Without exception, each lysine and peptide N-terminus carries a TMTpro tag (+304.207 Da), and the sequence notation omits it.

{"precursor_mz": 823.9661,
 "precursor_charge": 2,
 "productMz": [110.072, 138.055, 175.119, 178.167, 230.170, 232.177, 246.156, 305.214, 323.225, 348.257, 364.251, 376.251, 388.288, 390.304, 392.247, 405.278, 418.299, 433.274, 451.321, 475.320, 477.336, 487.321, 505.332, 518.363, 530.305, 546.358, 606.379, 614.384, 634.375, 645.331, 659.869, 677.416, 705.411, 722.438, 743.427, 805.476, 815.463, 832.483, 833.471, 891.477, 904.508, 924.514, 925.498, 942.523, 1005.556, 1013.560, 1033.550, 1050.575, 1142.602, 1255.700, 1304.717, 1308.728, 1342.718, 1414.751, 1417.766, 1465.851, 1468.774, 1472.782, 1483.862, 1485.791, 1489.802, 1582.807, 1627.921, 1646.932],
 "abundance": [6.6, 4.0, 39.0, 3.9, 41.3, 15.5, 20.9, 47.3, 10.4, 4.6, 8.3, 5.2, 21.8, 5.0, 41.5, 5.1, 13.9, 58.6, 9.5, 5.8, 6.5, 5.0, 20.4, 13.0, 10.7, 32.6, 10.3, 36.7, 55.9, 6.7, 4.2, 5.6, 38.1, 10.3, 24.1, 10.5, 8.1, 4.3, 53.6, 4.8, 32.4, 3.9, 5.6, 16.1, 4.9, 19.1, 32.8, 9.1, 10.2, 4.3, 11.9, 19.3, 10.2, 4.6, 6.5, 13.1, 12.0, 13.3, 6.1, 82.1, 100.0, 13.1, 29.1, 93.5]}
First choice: SLEAQAEKY
Reliability: 99%
Calculated monoisotopic mass: 1645.9172 Da
Error: +0.3 ppm
Bond coverage: 8 of 8
Neutral mass: 1645.918 Da
Order taken from the database: none
Peak annotations: 305.214 = whole tag, 364.251 = a1, 392.247 = b1, 477.336 = a2, 487.321 = b2-H2O, 505.332 = b2, 606.379 = a3, 614.384 = y2, 634.375 = b3, 677.416 = a4, 705.411 = b4, 743.427 = y3, 805.476 = a5, 833.471 = b5, 904.508 = b6, 924.514 = y5-H2O, 925.498 = y5-NH3, 942.523 = y5, 1005.556 = a7, 1013.560 = y6, 1033.550 = b7, 1142.602 = y7, 1465.851 = b8, 1646.932 = precursor

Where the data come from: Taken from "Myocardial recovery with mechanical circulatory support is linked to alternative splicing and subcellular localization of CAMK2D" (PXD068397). Species sampled: Homo sapiens. The proteins underwent trypsin digestion. The data come from Q Exactive HF-X. Peaks come from MaxQuant's processed lists, in which most multiply charged fragments are given as 1+.